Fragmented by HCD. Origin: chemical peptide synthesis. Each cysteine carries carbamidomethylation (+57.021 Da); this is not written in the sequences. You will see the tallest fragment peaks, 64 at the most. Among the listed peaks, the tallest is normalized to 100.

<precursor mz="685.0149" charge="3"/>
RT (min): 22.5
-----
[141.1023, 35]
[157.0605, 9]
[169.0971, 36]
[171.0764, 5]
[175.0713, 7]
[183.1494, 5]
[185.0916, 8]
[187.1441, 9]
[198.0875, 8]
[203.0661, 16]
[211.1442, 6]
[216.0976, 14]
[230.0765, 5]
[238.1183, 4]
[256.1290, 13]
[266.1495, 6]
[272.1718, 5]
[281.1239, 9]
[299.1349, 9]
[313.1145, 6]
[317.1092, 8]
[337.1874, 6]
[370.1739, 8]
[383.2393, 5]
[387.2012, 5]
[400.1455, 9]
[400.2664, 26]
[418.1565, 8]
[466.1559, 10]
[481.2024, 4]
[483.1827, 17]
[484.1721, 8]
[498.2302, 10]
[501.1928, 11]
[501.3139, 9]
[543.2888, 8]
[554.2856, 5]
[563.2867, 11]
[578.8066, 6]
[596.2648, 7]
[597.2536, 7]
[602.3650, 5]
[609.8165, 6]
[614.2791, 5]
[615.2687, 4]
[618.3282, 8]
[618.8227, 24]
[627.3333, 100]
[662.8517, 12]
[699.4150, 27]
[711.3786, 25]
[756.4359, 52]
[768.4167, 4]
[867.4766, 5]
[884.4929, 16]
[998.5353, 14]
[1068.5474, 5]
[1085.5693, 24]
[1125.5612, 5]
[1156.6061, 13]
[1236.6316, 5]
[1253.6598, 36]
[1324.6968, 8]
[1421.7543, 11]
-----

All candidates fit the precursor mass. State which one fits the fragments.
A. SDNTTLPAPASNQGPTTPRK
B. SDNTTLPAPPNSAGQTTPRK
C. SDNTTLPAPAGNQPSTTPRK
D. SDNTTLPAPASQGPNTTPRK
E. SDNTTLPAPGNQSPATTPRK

A. Series b and y, matched ions: 20 for A, 14 for B, 16 for C, 17 for D and 14 for E.

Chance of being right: 0.99
What each peak is:
  627.3333 y_12 2+
  756.4359 y_7
  169.0971 internal PA
  1253.6598 y_12
  141.1023 internal PA-CO
  699.4150 y_6
  400.2664 y_3
  711.3786 y_14 2+
  618.8227 y_12-NH3 2+
  1085.5693 y_10
  203.0661 b_2
  884.4929 y_8
  216.0976 internal NT
  998.5353 y_9
  1156.6061 y_11
  256.1290 internal PAS
  662.8517 y_13 2+
  1421.7543 y_14
  501.1928 b_5-H2O
  498.2302 internal PASNQ
  400.1455 b_4-H2O
  501.3139 y_4
  317.1092 b_3
  618.3282 y_12-H2O 2+
  1324.6968 y_13
  418.1565 b_4
  370.1739 internal PASN
  543.2888 y_10 2+
  198.0875 internal NT-H2O
  175.0713 a_2
  578.8066 y_11 2+
  337.1874 internal PAPA
  266.1495 internal PAP
  211.1442 internal LP
  383.2393 y_3-NH3
  614.2791 b_6-H2O
  230.0765 internal DN
  602.3650 y_5
  183.1494 internal LP-CO
  1236.6316 y_12-NH3
  1068.5474 y_10-NH3
  238.1183 internal PAS-H2O